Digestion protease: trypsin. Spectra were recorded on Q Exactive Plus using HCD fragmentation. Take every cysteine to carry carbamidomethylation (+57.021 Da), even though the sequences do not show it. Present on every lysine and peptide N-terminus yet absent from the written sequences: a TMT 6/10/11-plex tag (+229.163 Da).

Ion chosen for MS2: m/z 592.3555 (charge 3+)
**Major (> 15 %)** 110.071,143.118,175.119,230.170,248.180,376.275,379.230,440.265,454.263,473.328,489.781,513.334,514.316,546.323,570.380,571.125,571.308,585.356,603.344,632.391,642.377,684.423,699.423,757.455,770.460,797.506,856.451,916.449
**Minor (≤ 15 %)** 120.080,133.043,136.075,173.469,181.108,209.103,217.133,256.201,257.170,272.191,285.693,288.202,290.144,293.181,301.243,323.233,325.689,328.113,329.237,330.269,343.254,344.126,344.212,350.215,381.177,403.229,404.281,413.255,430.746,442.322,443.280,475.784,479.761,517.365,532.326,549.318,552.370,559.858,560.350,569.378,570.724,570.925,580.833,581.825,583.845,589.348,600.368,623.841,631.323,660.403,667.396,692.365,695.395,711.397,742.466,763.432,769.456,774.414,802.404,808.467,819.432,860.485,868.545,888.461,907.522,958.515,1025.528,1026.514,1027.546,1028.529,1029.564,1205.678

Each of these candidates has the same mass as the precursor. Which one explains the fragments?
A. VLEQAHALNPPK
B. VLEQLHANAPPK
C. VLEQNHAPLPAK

A fits best.

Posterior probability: 99%
Fragment annotation: 376.275 y1 | 473.328 y2 | 570.380 y3 | 285.693 y3^2 | 684.423 y4 | 797.506 y5 | 868.545 y6 | 329.237 b1 | 442.322 b2 | 699.423 b4 | 770.460 b5 | 907.522 b6 | 454.263 b6^2 | 489.781 b7^2 | 546.323 b8^2 | 1205.678 b9 | 603.344 b9^2 | 552.370 y3-H2O | 667.396 y4-NH3 | 301.243 a1 | 742.466 a5 | 181.108 int(AH-CO) | 209.103 int(AH) | 110.071 imm(H) | 230.170 whole tag